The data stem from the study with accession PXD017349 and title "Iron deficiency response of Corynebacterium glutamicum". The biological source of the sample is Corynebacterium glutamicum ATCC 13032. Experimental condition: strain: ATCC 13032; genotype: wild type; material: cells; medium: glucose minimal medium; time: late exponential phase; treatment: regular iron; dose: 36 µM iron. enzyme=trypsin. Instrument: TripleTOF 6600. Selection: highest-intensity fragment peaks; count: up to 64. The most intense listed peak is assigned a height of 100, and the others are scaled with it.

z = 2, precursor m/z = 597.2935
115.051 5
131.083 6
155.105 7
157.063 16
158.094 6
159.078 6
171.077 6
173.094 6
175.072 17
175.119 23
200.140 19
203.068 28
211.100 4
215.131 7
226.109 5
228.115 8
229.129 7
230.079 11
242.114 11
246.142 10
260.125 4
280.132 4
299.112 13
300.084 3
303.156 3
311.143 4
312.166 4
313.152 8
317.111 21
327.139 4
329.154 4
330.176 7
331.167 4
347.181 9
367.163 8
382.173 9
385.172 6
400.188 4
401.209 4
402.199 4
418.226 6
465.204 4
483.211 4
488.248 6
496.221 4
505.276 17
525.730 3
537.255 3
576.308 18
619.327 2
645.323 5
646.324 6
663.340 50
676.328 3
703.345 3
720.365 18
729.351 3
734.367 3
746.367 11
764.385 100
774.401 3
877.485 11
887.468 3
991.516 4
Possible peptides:
1) SDNITSASATAR (99%)
Modifications: none
Precursor error: +3.4 ppm
Intensity explained: 63%
Bonds covered: 7 of 11
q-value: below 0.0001
Source protein: Large ribosomal subunit protein uL22 (rplV, Q8NT02)
Neutral mass: 1192.572 Da
Order not shown by the fragments: S1-D2, S8-A11
Fragment ions:
y1+: 175.119
y5+: 505.276
y6+: 576.308
y7+: 663.340
y8+: 764.385
y9+: 877.485
y10+: 991.516
b2+: 203.068
b3+: 317.111
y1-NH3+: 158.094
y2-NH3+: 229.129
y3-NH3+: 330.176
y4-NH3+: 401.209
y5-NH3+: 488.248
y7-H2O+: 645.323
y7-NH3+: 646.324
y8-H2O+: 746.367
b3-NH3+: 300.084
a2+: 175.072
int(SA-CO): 131.083
int(SA): 159.078
int(AT): 173.094
int(DN): 230.079
int(TSA-H2O): 242.114
int(TSA): 260.125